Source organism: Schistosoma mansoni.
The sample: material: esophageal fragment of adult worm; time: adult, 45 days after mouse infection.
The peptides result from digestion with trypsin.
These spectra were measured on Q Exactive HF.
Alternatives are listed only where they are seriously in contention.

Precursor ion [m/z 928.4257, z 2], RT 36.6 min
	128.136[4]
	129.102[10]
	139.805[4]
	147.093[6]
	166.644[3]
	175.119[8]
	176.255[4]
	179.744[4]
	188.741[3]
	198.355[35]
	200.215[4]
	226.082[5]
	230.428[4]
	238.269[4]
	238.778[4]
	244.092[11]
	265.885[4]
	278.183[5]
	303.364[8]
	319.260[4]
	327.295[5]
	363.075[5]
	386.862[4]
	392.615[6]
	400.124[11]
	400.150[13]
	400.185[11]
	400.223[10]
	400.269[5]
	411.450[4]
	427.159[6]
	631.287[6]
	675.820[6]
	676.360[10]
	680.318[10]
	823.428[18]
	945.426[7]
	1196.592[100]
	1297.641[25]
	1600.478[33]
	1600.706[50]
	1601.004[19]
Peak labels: 1196.59 is y10, 1297.64 is y11, 823.43 is y7, 400.19 is int SNTP, 244.09 is b2, 676.36 is y6, 129.10 is y1-H2O, 427.16 is b4-H2O, 226.08 is b2-H2O
Top candidate: ENNSNTPFEFSAENKK [0.90]
Elemental formula: C79H118N22O30
Calculated monoisotopic mass: 1854.8384 Da
Mass error: -0.8 ppm
Matched intensity: 39%
Cleavages seen: 5 of 15
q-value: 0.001